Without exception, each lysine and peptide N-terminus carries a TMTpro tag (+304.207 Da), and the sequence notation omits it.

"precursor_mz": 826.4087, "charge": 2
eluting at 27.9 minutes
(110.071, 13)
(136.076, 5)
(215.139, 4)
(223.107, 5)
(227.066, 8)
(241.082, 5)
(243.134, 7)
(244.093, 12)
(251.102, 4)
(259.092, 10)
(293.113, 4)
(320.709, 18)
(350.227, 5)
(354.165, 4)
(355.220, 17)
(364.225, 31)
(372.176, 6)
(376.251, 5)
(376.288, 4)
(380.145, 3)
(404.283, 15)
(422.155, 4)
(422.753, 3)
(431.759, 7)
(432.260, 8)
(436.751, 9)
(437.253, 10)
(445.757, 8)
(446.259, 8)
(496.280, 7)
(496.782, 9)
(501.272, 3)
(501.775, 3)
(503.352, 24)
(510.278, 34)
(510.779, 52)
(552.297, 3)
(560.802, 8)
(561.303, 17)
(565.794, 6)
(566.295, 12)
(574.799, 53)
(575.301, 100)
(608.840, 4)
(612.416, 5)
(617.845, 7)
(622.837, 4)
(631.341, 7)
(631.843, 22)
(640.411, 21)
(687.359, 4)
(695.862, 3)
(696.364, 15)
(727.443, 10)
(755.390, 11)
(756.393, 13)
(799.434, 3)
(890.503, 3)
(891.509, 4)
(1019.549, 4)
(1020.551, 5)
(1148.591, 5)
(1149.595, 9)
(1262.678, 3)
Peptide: VVHSYEELEEN
Confidence in the match: near certain
Other contenders: -
Mods: only the fixed ones; Chemical formula: C66[13C]7H111N15[15N]2O26; Theoretical neutral mass: 1650.8062 Da; Explained intensity: 40%; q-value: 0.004; Termini: one end was not made by the enzyme
Labelled peaks: 574.799 -> b7++ | 510.278 -> b6++ | 503.352 -> b2+ | 640.411 -> b3+ | 404.283 -> b1+ | 110.071 -> imm(H) | 244.093 -> y2-H2O+ | 727.443 -> b4+ | 437.253 -> b5-H2O++ 13C | 436.751 -> b5-H2O++ | 446.259 -> b5++ 13C | 445.757 -> b5++ | 631.341 -> b8++ | 565.794 -> b7-H2O++ | 372.176 -> internal EEL | 612.416 -> a3+ | 1148.591 -> b7+ | 136.076 -> imm(Y) | 1020.551 -> b6+ 13C | 1019.549 -> b6+ | 376.288 -> a1+ | 422.155 -> internal YEE | 354.165 -> internal EEL-H2O | 891.509 -> b5+ 13C | 501.775 -> b6-H2O++ 13C | 695.862 -> b9++ | 501.272 -> b6-H2O++ | 380.145 -> internal SYE | 890.503 -> b5+

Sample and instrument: The sample derives from Mus musculus. Recorded for this sample: extract: streptavidin-enriched biotinylated proteins; fraction: fraction 2. Cleavage enzyme: trypsin. MS/MS fragmentation: HCD.